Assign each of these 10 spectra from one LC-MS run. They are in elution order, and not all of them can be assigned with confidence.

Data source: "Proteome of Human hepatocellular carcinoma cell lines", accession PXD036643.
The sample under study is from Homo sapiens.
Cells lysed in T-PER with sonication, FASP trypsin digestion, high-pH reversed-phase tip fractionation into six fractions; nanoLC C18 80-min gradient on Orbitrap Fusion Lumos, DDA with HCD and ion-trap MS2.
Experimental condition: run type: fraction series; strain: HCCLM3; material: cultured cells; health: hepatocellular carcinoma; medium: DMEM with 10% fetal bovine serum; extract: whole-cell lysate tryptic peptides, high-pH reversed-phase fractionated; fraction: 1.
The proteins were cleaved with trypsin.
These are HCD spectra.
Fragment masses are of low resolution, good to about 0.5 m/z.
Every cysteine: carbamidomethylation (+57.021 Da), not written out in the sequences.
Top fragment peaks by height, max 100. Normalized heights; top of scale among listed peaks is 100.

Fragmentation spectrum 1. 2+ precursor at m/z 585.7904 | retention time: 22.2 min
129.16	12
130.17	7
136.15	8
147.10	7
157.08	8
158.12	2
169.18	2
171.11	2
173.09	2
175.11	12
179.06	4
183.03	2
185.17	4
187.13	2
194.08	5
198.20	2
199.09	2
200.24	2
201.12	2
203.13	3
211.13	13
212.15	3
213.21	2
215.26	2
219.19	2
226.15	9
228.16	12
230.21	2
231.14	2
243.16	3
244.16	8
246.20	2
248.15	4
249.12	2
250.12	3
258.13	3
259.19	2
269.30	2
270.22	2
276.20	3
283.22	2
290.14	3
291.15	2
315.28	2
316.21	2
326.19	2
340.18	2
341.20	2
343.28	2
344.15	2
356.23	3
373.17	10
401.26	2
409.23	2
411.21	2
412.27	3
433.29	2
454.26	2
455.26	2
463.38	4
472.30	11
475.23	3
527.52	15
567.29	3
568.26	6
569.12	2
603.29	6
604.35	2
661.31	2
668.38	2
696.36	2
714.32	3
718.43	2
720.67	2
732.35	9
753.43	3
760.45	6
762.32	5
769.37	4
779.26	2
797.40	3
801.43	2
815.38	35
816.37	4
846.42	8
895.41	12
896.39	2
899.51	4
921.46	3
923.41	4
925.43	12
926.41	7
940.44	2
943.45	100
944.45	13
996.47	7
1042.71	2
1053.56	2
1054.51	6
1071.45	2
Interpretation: VQPNEAVYTK and a sodium ion in place of a proton (+21.982 Da), position not fixed by the fragments 90%
Protein: Glucose-6-phosphate 1-dehydrogenase (G6PD, P11413) | Location: 394-403
Fragment matches:
y(1)-H2O: 129.16
Imm-Y: 136.15
y(1): 147.10
a(2): 200.24
b(2)-NH3: 211.13
b(2): 228.16
y(2)-H2O: 230.21
y(2): 248.15
y(8)++: 472.30
y(9)-H2O++: 527.52
y(6)-H2O: 714.32
y(6): 732.35
b(7): 760.45
y(7): 846.42
a(8): 895.41
b(8): 923.41
y(8)-H2O: 925.43
y(8): 943.45
y(8) iso1: 944.45
a(9): 996.47
y(9)-NH3: 1054.51
y(9): 1071.45

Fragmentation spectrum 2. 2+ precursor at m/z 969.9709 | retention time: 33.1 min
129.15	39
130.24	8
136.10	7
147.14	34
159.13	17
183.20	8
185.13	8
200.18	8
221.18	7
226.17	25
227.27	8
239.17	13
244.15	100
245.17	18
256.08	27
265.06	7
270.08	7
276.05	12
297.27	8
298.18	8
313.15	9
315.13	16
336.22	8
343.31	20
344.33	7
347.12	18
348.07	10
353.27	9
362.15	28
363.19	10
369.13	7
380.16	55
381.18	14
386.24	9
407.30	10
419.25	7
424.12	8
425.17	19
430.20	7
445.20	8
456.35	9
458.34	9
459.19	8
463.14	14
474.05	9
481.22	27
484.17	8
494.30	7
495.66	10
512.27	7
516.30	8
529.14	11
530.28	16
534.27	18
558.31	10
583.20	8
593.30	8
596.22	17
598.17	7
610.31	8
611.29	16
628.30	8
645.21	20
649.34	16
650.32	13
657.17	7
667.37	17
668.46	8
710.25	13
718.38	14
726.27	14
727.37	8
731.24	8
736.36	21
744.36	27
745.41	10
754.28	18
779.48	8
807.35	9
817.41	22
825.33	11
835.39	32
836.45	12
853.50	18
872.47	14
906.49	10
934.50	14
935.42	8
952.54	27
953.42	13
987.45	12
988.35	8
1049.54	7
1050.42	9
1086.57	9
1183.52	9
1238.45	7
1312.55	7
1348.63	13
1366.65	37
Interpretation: ELHTADSVVN(+0.98)GSAQADVPK 95%
Mods: deamidation on N10 | Elemental formula: C81H131N23O32 | Cleavages seen: 11 of 18 | Protein: Protein KTI12 homolog (KTI12, Q96EK9) | Location: 154-172
Fragment matches:
y(1)-H2O: 129.15
y(1): 147.14
y(2)-H2O or b(2)-NH3: 226.17
y(2): 244.15
y(3): 343.31
b(3)-H2O: 362.15
b(3)-H2O iso1: 363.19
b(3): 380.16
b(3) iso1: 381.18
y(4): 458.34
b(4): 481.22
y(10)++: 494.30
y(5)-NH3: 512.27
b(5)-H2O: 534.27
y(12)++: 593.30
b(6)-H2O: 649.34
b(6): 667.37
b(6) iso1: 668.46
a(7): 726.27
b(7)-H2O: 736.36
b(7): 754.28
b(8)-H2O: 835.39
b(8)-H2O iso1: 836.45
b(8): 853.50
y(9): 872.47
b(9)-H2O: 934.50
b(9)-H2O iso1: 935.42
b(9): 952.54
b(9) iso1: 953.42
y(10): 987.45
y(10) iso1: 988.35
b(10)-H2O: 1049.54
b(10)-NH3: 1050.42
y(11): 1086.57

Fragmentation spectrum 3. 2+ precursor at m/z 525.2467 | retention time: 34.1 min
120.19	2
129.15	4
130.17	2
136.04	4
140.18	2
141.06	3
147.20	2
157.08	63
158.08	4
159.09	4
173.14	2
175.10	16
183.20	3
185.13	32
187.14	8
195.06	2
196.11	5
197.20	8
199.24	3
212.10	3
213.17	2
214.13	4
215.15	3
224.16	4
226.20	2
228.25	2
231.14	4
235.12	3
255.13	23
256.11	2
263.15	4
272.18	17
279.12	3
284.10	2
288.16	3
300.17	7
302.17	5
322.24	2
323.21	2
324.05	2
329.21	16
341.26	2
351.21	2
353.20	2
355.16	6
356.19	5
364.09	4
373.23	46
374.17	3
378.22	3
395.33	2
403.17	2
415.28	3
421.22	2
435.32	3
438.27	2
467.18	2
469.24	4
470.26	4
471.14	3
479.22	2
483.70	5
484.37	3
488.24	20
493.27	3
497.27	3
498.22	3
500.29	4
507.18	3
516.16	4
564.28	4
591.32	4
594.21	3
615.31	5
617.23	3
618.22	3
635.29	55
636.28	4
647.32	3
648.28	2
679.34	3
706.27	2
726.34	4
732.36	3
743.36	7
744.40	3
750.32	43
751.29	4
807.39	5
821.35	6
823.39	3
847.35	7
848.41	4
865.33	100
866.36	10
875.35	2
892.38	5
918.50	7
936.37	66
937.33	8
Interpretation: LADDFDTPR 99%
Mods: none | Elemental formula: C45H68N12O17 | Cleavages seen: 7 of 8 | Protein: Probable cysteine--tRNA ligase, mitochondrial (CARS2, Q9HA77) | Location: 410-418
Fragment matches:
a(2): 157.08
y(1): 175.10
b(2): 185.13
y(2)-NH3: 255.13
y(2) or a(3): 272.18
b(3): 300.17
y(3)-H2O: 355.16
y(3): 373.23
y(3) iso1: 374.17
y(4): 488.24
y(5): 635.29
y(5) iso1: 636.28
y(6)-H2O: 732.36
y(6): 750.32
y(6) iso1: 751.29
y(7): 865.33
y(7) iso1: 866.36
b(8): 875.35
y(8): 936.37
y(8) iso1: 937.33

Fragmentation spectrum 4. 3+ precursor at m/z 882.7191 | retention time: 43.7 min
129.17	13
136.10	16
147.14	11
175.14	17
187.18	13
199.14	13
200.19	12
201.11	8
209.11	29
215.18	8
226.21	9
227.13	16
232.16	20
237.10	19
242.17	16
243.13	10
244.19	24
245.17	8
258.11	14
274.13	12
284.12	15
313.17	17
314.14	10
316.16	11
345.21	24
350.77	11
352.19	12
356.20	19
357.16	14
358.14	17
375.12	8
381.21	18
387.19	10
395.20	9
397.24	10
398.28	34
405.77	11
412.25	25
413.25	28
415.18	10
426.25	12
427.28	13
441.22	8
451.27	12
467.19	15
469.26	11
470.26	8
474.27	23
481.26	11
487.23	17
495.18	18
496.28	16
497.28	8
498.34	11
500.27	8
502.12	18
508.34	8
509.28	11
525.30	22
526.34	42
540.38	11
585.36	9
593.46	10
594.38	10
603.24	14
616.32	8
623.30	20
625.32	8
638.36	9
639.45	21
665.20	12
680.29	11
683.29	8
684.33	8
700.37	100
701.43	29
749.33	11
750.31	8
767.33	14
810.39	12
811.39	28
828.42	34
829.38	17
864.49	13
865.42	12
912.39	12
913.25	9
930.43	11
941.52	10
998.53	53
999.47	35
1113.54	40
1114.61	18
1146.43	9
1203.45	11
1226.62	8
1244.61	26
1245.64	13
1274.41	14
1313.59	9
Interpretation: DNQHQGSYSEGAQMN(+0.98)GIQPEEIGR 99%
Mods: deamidation on N15 | Elemental formula: C107H164N34O43S | Cleavages seen: 20 of 23 | Protein: General vesicular transport factor p115 (USO1, O60763) | Location: 711-734
Fragment matches:
Imm-Y: 136.10
y(1): 175.14
y(2): 232.16
y(3): 345.21
b(3): 358.14
a(4): 467.19
y(4): 474.27
b(4): 495.18
b(9)++: 509.28
y(5): 603.24
b(5): 623.30
b(6): 680.29
y(6)-NH3: 683.29
y(6): 700.37
y(6) iso1: 701.43
b(7)-H2O: 749.33
b(7) or b(14)++: 767.33
y(7)-H2O: 810.39
y(7)-NH3: 811.39
y(7): 828.42
y(7) iso1: 829.38
b(8)-H2O: 912.39
b(8)-H2O iso1: 913.25
b(8): 930.43
y(8): 941.52
y(9): 998.53
y(9) iso1: 999.47
y(10): 1113.54
y(10) iso1: 1114.61
b(10): 1146.43
b(11): 1203.45
y(11)-H2O: 1226.62
y(11): 1244.61
y(11) iso1: 1245.64
b(12): 1274.41

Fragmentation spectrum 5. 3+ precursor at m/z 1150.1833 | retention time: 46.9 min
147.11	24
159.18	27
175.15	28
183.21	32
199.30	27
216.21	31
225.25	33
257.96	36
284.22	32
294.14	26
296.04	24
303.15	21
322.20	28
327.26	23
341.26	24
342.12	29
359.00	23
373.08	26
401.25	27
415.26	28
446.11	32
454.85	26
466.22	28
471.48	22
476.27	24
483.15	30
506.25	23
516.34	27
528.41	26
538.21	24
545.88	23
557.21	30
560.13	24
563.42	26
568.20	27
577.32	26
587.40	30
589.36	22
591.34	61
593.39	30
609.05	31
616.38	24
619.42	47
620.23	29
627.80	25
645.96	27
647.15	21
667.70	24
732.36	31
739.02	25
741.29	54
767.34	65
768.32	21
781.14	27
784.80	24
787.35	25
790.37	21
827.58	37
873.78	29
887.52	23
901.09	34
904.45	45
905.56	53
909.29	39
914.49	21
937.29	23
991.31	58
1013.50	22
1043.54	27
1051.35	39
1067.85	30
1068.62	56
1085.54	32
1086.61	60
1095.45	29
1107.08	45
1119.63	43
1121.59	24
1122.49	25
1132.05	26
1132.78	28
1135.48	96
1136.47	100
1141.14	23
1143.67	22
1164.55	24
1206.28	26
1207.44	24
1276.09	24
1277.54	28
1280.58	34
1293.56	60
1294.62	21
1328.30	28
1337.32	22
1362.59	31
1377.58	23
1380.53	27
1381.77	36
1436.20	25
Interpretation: GSMTSLESSHSGFSQLSAATTSSSQSHSSSMISR as its M+1 isotope 90%
Mods: none | Elemental formula: C137H223N43O57S2 | Cleavages seen: 14 of 33 | Protein: SEC14-like protein 1 (SEC14L1, Q92503) | Location: 682-715
Fragment matches:
y(1): 175.15
b(5)-H2O: 446.11
y(4): 506.25
b(6): 577.32
y(5): 593.39
y(14)++: 741.29
y(7): 767.34
y(7) iso1: 768.32
y(16)++: 827.58
y(8): 904.45
y(9): 991.31
y(10): 1119.63
b(23)++: 1121.59
y(12): 1293.56
y(12) iso1: 1294.62
y(26)++: 1328.30
b(14)-H2O: 1377.58
y(13): 1380.53
y(28)++: 1436.20

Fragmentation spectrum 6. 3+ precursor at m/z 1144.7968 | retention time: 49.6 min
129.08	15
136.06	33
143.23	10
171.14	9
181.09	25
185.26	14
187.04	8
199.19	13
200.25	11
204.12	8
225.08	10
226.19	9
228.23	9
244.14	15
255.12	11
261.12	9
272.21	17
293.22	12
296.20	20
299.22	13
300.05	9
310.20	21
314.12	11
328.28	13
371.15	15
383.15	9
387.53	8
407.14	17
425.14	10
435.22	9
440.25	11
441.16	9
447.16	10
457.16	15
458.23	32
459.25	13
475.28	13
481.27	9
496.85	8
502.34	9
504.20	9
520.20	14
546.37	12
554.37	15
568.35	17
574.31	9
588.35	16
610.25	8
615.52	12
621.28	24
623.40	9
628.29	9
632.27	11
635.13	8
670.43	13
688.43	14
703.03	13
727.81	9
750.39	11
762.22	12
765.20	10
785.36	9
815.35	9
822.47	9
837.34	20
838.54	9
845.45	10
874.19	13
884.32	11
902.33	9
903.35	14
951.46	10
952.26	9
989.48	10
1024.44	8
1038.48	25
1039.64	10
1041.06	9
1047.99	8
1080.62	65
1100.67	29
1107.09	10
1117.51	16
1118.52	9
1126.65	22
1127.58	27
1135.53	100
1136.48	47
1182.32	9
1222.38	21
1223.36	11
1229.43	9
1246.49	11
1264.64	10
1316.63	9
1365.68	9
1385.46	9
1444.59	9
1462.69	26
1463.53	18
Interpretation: AAGDSGEDSDDSDYENLIDPTEPSNSEYSHSK as its M+1 isotope 95%
Mods: none | Elemental formula: C139H203N37O65 | Cleavages seen: 13 of 31 | Protein: BRISC complex subunit Abraxas 2 (ABRAXAS2, Q15018) | Location: 364-395
Fragment matches:
y(1)-H2O: 129.08
Imm-Y: 136.06
y(3): 371.15
y(4)-H2O: 440.25
y(4): 458.23
y(10)++: 568.35
y(5): 621.28
y(6): 750.39
y(7): 837.34
y(7) iso1: 838.54
y(16)++: 902.33
y(8): 951.46
y(18)++: 1024.44
y(9): 1038.48
y(9) iso1: 1039.64
y(10)-H2O: 1117.51
y(10)-H2O iso1: 1118.52
y(10): 1135.53
y(10) iso1: 1136.48
b(13): 1222.38
b(13) iso1: 1223.36
y(11)-H2O: 1246.49
y(12): 1365.68
b(14): 1385.46
y(13)-H2O: 1444.59
y(13): 1462.69
y(13) iso1: 1463.53

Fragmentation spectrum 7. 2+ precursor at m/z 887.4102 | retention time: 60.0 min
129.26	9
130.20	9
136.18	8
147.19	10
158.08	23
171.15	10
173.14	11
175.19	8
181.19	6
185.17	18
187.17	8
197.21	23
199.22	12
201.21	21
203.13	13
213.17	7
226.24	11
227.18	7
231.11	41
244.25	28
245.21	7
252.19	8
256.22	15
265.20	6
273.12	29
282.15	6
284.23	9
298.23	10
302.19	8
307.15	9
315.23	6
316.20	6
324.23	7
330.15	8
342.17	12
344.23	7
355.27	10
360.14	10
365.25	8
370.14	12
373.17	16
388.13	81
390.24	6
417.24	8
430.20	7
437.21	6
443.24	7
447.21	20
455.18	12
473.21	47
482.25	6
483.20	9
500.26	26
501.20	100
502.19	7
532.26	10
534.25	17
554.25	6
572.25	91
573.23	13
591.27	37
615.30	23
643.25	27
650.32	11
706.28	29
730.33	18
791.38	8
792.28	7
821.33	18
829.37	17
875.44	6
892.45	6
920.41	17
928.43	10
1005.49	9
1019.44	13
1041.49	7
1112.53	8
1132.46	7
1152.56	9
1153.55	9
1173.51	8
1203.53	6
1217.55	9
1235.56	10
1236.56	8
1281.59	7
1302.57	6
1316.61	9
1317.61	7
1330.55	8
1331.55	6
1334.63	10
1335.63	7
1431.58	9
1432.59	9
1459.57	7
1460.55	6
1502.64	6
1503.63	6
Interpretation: no peptide assigned

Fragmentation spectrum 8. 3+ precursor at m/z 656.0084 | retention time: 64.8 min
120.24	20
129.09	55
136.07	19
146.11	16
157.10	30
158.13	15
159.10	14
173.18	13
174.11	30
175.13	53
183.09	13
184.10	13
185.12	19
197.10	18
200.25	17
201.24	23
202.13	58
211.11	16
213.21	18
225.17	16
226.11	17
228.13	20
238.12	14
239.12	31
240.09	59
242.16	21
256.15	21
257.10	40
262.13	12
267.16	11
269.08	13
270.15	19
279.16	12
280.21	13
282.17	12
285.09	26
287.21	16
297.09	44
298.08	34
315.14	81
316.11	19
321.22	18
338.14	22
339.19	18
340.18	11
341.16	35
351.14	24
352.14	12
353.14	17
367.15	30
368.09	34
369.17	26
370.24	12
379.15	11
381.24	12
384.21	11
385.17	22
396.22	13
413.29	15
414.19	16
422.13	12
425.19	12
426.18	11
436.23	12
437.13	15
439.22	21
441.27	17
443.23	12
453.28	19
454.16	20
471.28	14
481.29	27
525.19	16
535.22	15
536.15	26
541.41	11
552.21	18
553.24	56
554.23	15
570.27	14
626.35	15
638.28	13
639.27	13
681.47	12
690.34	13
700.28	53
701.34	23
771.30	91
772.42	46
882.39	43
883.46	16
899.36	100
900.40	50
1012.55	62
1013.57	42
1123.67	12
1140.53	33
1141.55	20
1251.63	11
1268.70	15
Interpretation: NSLVGVQQQLQAFNTYR 99%
Mods: none | Elemental formula: C86H136N26O27 | Cleavages seen: 15 of 16 | Protein: Spectrin beta chain, non-erythrocytic 1 (SPTBN1, Q01082) | Location: 332-348
Fragment matches:
Imm-Y: 136.07
y(1)-H2O: 157.10
a(2): 174.11
y(1): 175.13
b(2): 202.13
a(3): 287.21
b(3)-H2O: 297.09
b(3): 315.14
y(2): 338.14
b(4)-H2O: 396.22
b(4): 414.19
y(3)-NH3: 422.13
y(3): 439.22
a(5): 443.23
b(5)-NH3: 454.16
b(5): 471.28
y(4)-H2O: 535.22
y(4): 553.24
y(4) iso1: 554.23
b(6): 570.27
y(5): 700.28
y(5) iso1: 701.34
y(6): 771.30
y(6) iso1: 772.42
y(7): 899.36
y(7) iso1: 900.40
y(8): 1012.55
y(8) iso1: 1013.57
y(9): 1140.53
y(9) iso1: 1141.55
y(10)-NH3: 1251.63
y(10): 1268.70

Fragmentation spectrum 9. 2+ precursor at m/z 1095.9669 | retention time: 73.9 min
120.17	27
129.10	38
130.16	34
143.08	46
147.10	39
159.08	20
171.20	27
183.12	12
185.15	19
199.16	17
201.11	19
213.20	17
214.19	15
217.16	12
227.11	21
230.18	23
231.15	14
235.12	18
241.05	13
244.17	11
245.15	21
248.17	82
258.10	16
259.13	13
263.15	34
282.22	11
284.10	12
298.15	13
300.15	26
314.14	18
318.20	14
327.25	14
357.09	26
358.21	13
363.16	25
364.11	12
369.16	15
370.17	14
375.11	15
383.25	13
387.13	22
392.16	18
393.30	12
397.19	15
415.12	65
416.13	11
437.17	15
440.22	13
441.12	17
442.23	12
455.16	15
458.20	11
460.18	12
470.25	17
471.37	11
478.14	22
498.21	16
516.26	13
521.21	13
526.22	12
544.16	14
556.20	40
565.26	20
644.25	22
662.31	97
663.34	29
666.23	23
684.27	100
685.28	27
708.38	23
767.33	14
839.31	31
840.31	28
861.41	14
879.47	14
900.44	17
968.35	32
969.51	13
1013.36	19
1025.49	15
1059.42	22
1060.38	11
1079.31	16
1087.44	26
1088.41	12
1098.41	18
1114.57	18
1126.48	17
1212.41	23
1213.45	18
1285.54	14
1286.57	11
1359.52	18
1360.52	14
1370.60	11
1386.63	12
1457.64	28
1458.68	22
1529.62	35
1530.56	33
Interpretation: GLFDEEMNEILTDPSDDTK, carrying a sodium ion in place of a proton (+21.982 Da) at an undetermined site 90%
Protein: Plectin (PLEC, Q15149) | Location: 4207-4225
Fragment matches:
Imm-F: 120.17
y(1)-H2O: 129.10
a(2): 143.08
y(1): 147.10
b(2): 171.20
y(2)-H2O: 230.18
y(2): 248.17
b(3)-H2O: 300.15
b(3): 318.20
y(3): 363.16
b(4)-H2O: 415.12
b(4)-H2O iso1: 416.13
y(4)-H2O: 460.18
y(4): 478.14
b(5)-H2O: 544.16
y(5): 565.26
y(6)-H2O: 644.25
y(6): 662.31
y(8): 900.44
y(9): 1013.36
y(10): 1126.48
b(13): 1529.62
b(13) iso1: 1530.56

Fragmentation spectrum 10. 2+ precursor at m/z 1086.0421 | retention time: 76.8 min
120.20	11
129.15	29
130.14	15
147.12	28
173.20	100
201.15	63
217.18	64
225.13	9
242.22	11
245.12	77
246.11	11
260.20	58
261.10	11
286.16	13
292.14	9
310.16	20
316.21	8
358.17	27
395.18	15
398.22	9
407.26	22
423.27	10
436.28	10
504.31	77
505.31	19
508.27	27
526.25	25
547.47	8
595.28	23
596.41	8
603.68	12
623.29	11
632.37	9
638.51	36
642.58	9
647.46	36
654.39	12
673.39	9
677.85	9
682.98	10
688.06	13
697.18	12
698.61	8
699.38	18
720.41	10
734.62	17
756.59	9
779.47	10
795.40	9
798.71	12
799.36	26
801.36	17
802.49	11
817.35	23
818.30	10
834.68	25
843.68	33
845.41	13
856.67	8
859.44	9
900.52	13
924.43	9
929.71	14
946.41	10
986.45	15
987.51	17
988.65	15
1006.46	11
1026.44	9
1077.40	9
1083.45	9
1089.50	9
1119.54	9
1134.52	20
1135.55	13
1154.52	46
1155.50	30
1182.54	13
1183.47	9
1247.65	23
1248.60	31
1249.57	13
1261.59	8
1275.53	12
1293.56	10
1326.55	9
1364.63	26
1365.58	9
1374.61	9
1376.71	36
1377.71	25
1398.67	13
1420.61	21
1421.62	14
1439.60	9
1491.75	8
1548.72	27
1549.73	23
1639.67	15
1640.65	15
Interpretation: unassigned